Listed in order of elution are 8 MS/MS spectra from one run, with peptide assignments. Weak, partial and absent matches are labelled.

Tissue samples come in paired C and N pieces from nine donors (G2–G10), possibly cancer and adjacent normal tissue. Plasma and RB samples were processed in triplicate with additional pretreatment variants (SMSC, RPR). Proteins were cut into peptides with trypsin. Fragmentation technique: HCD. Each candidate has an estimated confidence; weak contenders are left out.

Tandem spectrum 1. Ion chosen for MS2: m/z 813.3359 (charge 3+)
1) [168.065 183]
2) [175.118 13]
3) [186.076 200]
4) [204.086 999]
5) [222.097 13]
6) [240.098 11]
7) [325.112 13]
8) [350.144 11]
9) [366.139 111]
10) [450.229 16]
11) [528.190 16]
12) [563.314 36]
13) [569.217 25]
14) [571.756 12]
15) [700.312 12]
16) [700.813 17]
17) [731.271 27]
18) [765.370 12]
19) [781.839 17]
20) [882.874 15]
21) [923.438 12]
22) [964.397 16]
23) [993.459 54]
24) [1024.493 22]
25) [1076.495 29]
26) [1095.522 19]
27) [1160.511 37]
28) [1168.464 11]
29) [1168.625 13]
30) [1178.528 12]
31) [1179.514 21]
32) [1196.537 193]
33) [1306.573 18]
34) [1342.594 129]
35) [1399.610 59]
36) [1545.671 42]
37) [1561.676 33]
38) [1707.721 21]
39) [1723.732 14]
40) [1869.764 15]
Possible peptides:
#1 N[Glycan:HexNAc4Hex3Fuc1]NSDISSTR (prob. 90%)
Formula: C93H156N18O57
Backbone bonds with an ion: 4 of 8
Interpreted peaks:
1) [168.065 183] [ox HexNAc-2H2O]
2) [175.118 13] [y1]
3) [186.076 200] [ox HexNAc-H2O]
4) [204.086 999] [ox HexNAc]
5) [222.097 13] [unknown]
6) [240.098 11] [unknown]
7) [325.112 13] [unknown]
8) [350.144 11] [unknown]
9) [366.139 111] [ox HexHexNAc]
10) [450.229 16] [y4]
11) [528.190 16] [ox Hex2HexNAc]
12) [563.314 36] [y5]
13) [569.217 25] [unknown]
14) [571.756 12] [unknown]
15) [700.312 12] [Y2 2+]
16) [700.813 17] [Y2 2+ iso1]
17) [731.271 27] [unknown]
18) [765.370 12] [y7]
19) [781.839 17] [unknown]
20) [882.874 15] [unknown]
21) [923.438 12] [unknown]
22) [964.397 16] [unknown]
23) [993.459 54] [Y0]
24) [1024.493 22] [unknown]
25) [1076.495 29] [unknown]
26) [1095.522 19] [unknown]
27) [1160.511 37] [unknown]
28) [1168.464 11] [unknown]
29) [1168.625 13] [unknown]
30) [1178.528 12] [unknown]
31) [1179.514 21] [unknown]
32) [1196.537 193] [Y1]
33) [1306.573 18] [unknown]
34) [1342.594 129] [Y1+Fuc]
35) [1399.610 59] [Y2]
36) [1545.671 42] [Y2+Fuc]
37) [1561.676 33] [Y3]
38) [1707.721 21] [unknown]
39) [1723.732 14] [Y4]
40) [1869.764 15] [unknown]

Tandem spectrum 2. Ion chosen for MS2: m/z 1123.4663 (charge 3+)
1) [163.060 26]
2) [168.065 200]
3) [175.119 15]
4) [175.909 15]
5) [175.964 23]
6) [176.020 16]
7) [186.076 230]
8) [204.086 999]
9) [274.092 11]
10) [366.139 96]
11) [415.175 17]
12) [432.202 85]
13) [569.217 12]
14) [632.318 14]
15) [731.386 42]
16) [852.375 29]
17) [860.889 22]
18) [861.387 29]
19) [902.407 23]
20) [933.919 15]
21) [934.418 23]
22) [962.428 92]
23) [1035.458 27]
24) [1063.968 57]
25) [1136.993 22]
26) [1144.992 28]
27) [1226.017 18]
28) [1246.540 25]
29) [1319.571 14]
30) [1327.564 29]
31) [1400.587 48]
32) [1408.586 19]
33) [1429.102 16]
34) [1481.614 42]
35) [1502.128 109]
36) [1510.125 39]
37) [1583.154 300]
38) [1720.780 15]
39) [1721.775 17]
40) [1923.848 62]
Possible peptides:
#1 HYTN[Glycan:HexNAc6Hex3]SSQDVTVPC[Carbamidomethyl]R (prob. 90%)
Formula: C134H214N28O70S
Backbone bonds with an ion: 4 of 13
Interpreted peaks:
1) [163.060 26] [unknown]
2) [168.065 200] [ox HexNAc-2H2O]
3) [175.119 15] [y1]
4) [175.909 15] [unknown]
5) [175.964 23] [unknown]
6) [176.020 16] [unknown]
7) [186.076 230] [ox HexNAc-H2O]
8) [204.086 999] [ox HexNAc]
9) [274.092 11] [unknown]
10) [366.139 96] [ox HexHexNAc]
11) [415.175 17] [y3-NH3]
12) [432.202 85] [y3]
13) [569.217 12] [unknown]
14) [632.318 14] [y5]
15) [731.386 42] [y6]
16) [852.375 29] [unknown]
17) [860.889 22] [unknown]
18) [861.387 29] [unknown]
19) [902.407 23] [unknown]
20) [933.919 15] [Y1 2+]
21) [934.418 23] [Y1 2+ iso1]
22) [962.428 92] [unknown]
23) [1035.458 27] [Y2 2+]
24) [1063.968 57] [unknown]
25) [1136.993 22] [unknown]
26) [1144.992 28] [unknown]
27) [1226.017 18] [unknown]
28) [1246.540 25] [unknown]
29) [1319.571 14] [unknown]
30) [1327.564 29] [unknown]
31) [1400.587 48] [unknown]
32) [1408.586 19] [unknown]
33) [1429.102 16] [unknown]
34) [1481.614 42] [unknown]
35) [1502.128 109] [unknown]
36) [1510.125 39] [unknown]
37) [1583.154 300] [unknown]
38) [1720.780 15] [unknown]
39) [1721.775 17] [unknown]
40) [1923.848 62] [unknown]

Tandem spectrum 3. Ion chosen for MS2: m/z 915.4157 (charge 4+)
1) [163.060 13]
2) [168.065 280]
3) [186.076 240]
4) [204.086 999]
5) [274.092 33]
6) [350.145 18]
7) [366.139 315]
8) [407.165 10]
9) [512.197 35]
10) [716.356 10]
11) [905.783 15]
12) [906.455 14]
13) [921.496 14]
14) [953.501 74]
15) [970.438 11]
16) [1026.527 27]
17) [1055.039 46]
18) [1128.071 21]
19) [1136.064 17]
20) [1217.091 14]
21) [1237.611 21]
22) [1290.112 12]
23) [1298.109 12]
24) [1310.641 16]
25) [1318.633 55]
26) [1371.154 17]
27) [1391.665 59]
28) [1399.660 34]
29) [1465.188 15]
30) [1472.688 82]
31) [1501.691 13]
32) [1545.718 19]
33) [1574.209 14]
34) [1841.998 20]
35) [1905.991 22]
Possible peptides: no confident match

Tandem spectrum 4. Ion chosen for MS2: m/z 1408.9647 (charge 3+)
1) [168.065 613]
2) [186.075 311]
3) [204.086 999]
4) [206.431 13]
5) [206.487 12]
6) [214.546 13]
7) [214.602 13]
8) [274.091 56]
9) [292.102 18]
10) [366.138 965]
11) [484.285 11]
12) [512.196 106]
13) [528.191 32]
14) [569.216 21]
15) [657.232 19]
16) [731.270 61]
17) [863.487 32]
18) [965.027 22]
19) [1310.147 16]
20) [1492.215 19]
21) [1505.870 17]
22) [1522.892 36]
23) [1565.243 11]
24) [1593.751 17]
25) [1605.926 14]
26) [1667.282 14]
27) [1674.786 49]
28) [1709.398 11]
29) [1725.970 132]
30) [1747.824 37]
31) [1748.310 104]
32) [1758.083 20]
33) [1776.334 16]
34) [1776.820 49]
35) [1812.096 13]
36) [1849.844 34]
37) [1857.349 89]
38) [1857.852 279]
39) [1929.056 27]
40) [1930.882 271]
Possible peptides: none found

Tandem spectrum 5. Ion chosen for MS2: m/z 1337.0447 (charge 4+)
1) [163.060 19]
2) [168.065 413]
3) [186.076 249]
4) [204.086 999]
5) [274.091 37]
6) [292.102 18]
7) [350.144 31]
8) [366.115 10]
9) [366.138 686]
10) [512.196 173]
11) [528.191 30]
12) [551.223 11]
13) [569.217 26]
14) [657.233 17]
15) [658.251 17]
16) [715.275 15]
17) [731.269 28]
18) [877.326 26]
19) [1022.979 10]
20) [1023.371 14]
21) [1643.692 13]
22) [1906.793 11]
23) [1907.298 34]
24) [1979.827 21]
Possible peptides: unassigned

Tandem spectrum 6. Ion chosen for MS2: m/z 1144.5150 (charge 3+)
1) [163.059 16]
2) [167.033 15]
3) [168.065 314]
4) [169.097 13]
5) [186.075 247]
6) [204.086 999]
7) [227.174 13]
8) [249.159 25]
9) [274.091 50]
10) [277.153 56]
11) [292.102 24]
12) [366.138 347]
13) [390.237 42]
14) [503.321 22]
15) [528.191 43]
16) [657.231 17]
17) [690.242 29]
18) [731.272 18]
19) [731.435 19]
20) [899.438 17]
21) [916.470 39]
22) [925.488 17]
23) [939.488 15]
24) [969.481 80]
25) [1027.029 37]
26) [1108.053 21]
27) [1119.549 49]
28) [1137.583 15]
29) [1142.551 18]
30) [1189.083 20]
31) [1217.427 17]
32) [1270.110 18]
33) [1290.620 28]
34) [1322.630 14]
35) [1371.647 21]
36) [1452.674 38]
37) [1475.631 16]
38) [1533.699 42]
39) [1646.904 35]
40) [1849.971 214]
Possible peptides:
#1 YIIILDPAISGNETK carrying about 1785 Da of N-glycan of unsettled composition (prob. 90%)
Interpreted peaks:
1) [163.059 16] [unknown]
2) [167.033 15] [unknown]
3) [168.065 314] [ox HexNAc-2H2O]
4) [169.097 13] [internal PA]
5) [186.075 247] [ox HexNAc-H2O]
6) [204.086 999] [ox HexNAc]
7) [227.174 13] [internal II]
8) [249.159 25] [a2]
9) [274.091 50] [unknown]
10) [277.153 56] [b2]
11) [292.102 24] [unknown]
12) [366.138 347] [ox HexHexNAc]
13) [390.237 42] [b3]
14) [503.321 22] [b4]
15) [528.191 43] [ox Hex2HexNAc]
16) [657.231 17] [unknown]
17) [690.242 29] [unknown]
18) [731.272 18] [unknown]
19) [731.435 19] [b6]
20) [899.438 17] [y9-NH3]
21) [916.470 39] [y9]
22) [925.488 17] [Y1 2+]
23) [939.488 15] [unknown]
24) [969.481 80] [unknown]
25) [1027.029 37] [Y2 2+]
26) [1108.053 21] [Y3 2+]
27) [1119.549 49] [unknown]
28) [1137.583 15] [unknown]
29) [1142.551 18] [unknown]
30) [1189.083 20] [Y4 2+]
31) [1217.427 17] [unknown]
32) [1270.110 18] [Y5 2+]
33) [1290.620 28] [unknown]
34) [1322.630 14] [unknown]
35) [1371.647 21] [unknown]
36) [1452.674 38] [unknown]
37) [1475.631 16] [unknown]
38) [1533.699 42] [unknown]
39) [1646.904 35] [Y0]
40) [1849.971 214] [Y1]

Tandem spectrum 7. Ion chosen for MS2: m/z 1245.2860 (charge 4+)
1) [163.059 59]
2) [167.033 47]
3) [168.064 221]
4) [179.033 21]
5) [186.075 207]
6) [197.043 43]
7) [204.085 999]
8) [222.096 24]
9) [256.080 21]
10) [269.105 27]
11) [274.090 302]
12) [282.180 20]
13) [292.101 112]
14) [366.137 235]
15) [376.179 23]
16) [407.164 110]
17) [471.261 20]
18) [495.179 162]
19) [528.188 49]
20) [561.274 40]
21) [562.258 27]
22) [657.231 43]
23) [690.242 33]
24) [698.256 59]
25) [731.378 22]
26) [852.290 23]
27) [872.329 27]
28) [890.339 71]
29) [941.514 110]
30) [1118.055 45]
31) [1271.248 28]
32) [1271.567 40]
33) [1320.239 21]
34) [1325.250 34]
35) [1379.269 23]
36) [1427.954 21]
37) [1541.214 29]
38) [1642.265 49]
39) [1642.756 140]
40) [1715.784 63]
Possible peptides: not identified

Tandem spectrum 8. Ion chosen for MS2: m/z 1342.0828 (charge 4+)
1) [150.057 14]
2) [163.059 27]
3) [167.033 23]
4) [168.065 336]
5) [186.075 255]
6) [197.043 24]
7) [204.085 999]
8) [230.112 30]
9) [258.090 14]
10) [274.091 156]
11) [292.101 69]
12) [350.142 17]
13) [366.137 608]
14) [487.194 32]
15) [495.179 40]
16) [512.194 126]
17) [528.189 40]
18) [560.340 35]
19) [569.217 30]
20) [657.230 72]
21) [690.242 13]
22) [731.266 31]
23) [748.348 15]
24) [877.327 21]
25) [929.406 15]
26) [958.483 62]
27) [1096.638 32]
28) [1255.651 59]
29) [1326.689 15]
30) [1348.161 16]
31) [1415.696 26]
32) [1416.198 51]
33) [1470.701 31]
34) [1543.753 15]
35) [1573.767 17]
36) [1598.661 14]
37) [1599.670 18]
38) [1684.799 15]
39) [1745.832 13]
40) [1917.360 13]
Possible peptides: no reliable match